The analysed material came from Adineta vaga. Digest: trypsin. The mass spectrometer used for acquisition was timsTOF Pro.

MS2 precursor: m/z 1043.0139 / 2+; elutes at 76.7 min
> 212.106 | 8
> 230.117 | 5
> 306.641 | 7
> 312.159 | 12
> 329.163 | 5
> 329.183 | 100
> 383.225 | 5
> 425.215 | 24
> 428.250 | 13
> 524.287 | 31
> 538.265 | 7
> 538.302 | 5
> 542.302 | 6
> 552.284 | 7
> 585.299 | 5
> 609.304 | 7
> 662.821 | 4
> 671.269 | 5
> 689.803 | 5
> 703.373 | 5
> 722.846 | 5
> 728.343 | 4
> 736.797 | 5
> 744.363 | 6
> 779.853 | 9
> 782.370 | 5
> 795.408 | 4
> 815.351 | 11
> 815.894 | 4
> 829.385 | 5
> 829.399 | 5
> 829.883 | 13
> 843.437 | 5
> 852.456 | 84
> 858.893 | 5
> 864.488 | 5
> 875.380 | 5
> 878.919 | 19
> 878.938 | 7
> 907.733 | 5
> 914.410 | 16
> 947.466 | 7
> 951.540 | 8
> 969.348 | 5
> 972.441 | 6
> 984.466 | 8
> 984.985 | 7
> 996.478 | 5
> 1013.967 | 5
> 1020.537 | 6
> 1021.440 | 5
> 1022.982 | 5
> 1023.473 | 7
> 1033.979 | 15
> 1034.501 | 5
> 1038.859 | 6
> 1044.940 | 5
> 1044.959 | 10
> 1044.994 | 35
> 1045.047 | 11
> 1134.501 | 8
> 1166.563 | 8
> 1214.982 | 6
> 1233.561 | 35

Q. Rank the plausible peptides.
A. WHQTFDVGYVPNNVVPNV
Chance of being right: 99%

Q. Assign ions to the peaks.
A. 312.159 [y3-NH3] | 329.183 [y3] | 425.215 [int VPNN] | 428.250 [y4] | 722.846 [b12(2+)] | 779.853 [b13(2+)] | 815.351 [b6] | 829.385 [b14(2+)] | 852.456 [y8] | 878.919 [b15(2+)] | 914.410 [b7] | 951.540 [y9] | 984.466 [b17(2+)] | 1034.501 [prec-NH3(2+)] | 1134.501 [b9] | 1233.561 [b10]

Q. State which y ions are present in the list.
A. y3, y4, y8 and y9.

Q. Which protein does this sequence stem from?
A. Sialate O-acetylesterase domain-containing protein (EDS130_LOCUS13307, A0A814EMX1, Adineta ricciae), residues 342 to 359 (not unique: other genes encoding it, 1).

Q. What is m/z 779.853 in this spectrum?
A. mz=779.853; ion=b13(2+); description=the first 13 residues (WHQTFDVGYVPNN), charge 2+

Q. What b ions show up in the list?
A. b6, b7, b9, b10, b12, b13, b14, b15 and b17.